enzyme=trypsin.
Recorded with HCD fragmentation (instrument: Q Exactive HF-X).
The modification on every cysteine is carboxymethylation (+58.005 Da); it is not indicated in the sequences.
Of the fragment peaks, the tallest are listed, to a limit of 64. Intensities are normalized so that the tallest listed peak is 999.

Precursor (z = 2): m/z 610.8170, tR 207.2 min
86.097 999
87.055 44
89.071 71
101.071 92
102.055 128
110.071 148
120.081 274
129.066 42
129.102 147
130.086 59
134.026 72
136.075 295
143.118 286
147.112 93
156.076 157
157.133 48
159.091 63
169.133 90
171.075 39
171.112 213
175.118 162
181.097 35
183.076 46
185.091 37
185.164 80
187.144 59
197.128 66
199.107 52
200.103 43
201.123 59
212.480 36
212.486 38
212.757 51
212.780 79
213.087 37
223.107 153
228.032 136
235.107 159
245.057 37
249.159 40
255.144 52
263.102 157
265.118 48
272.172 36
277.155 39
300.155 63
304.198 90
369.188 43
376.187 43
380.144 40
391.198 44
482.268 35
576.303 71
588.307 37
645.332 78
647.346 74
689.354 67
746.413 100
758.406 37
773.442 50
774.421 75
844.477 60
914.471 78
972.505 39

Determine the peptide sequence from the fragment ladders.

Precursor at m/z 610.8170 and 2+, hence neutral mass 1219.619 Da.

y series, reading in from the C-terminus, initial value water plus a proton (19.018):
y1 156.076: +137.058 = H
y2 255.144: +99.068 = V
y3 369.188: +114.044 = N
y4 482.268: +113.080 = L/I
y5 645.332: +163.064 = Y
y6 758.406: +113.074 = L/I
The last y ion falls 462.22 short of MH+, which corresponds to an unresolved gap

Beginning at a proton (1.007), read the b ions from the N-terminus:
b2 171.112: +170.105 = a gap, perhaps A + V, or G + L/I
b3 300.155: +129.043 = E
b5 576.303: +276.148 = a gap, perhaps L/I + Y

Between the cleavages of b 300.155 and y 758.406, by the precursor mass: 163.07 = Y

The steps fix [170.105]EYLYLNVH, where a mass stands for residues that they leave open. L is written for L/I.

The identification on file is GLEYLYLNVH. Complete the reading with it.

GL weighs 170.106, for the gap of 170.105.
Whole peptide: calculated 1219.624 Da, measured 1219.619.

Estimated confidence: very strong
Annotation: 86.097 imm. L/I, 87.055 imm. N, 102.055 imm. E, 110.071 imm. H, 136.075 imm. Y, 143.118 a2, 156.076 y1, 171.112 b2, 255.144 y2, 300.155 b3, 369.188 y3, 391.198 int. YLN, 482.268 y4, 576.303 b5, 645.332 y5, 758.406 y6